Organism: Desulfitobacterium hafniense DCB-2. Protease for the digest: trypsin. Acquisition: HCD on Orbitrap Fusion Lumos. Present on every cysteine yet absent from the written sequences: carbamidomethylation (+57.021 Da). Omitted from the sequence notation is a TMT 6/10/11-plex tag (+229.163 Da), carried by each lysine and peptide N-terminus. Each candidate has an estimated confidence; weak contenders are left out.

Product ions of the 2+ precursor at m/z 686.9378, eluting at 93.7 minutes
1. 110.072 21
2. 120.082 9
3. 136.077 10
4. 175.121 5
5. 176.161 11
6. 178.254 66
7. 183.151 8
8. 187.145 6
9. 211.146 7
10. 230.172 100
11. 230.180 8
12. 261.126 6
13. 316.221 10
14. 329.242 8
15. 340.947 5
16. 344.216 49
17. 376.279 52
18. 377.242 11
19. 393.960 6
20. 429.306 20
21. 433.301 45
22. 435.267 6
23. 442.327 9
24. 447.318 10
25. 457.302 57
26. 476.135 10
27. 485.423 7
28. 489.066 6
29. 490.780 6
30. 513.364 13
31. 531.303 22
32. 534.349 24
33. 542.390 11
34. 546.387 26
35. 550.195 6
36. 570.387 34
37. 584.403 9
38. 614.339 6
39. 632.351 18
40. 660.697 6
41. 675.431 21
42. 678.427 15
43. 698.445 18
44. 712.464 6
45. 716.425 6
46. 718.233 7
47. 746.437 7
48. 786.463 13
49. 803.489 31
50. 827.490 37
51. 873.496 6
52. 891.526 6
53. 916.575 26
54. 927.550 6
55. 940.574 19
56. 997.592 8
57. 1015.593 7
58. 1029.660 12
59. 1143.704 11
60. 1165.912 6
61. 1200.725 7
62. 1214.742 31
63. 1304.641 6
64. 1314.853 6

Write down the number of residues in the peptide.
It contains 8 residues.

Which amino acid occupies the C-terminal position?
Lysine, symbol K.

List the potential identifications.
NLIQELGK (0.99)

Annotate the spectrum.
cleaved tag (230.172), a1 (316.221), b1 (344.216), y1 (376.279), a2 (429.306), y2 (433.301), b2 (457.302), a3 (542.390), y3 (546.387), b3 (570.387), y4 (675.431), p-NH3^2 (678.427), b4 (698.445), y5-NH3 (786.463), y5 (803.489), b5 (827.490), y6 (916.575), b6 (940.574), b7 (997.592), y7 (1029.660)

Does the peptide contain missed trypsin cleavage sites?
Count: 0.